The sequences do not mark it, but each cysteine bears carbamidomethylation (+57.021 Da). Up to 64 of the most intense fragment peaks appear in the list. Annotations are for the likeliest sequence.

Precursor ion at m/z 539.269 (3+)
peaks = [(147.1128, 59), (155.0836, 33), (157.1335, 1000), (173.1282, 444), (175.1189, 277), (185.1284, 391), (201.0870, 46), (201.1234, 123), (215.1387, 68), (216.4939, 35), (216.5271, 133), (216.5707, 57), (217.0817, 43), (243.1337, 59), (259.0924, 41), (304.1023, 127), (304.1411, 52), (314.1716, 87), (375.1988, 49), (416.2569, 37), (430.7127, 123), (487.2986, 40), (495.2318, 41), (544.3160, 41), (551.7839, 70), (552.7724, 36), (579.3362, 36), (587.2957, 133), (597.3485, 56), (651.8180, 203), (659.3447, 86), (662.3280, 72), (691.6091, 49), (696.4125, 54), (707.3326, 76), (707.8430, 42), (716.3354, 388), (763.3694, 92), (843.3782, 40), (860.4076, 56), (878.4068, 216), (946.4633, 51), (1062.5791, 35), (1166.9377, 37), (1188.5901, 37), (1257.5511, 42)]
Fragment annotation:
157.1335 → a_2+
175.1189 → y_1+
185.1284 → b_2+
201.0870 → int(EA)
215.1387 → int(LE-CO)
243.1337 → int(LE)
259.0924 → int(EE)
314.1716 → b_3+
375.1988 → y_3+
430.7127 → y_7++
495.2318 → y_8++
551.7839 → y_9++
587.2957 → y_10++
651.8180 → y_11++
707.3326 → y_12-H2O++
716.3354 → y_12++
Possible peptides:
- ALEEALEAREEAER: almost certain, 99%
Modifications: none
Molecular formula: C66H110N20O27
Calculated mass: 1614.7849 Da
Cleavages seen: 8 of 13
Source protein: Myosin-10 (MYH10, Q27991)
Protein positions: 1491-1504
Species: Bos taurus
Observed mass: 1614.785 Da

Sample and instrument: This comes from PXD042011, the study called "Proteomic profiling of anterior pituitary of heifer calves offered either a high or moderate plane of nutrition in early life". The specimen is from Bos taurus. The study asks how an enhanced plane of nutrition in early life affects the anterior pituitary proteome of heifer calves. Calves were fed a high or moderate plane of nutrition from 3 to 21 weeks of age. Anterior pituitary tissue was then harvested for label-free proteomics. Sample conditions: material: anterior pituitary; time: 21 weeks of age. Peptides were produced with trypsin as the protease. Acquisition details: instrument Q Exactive HF, fragmentation HCD.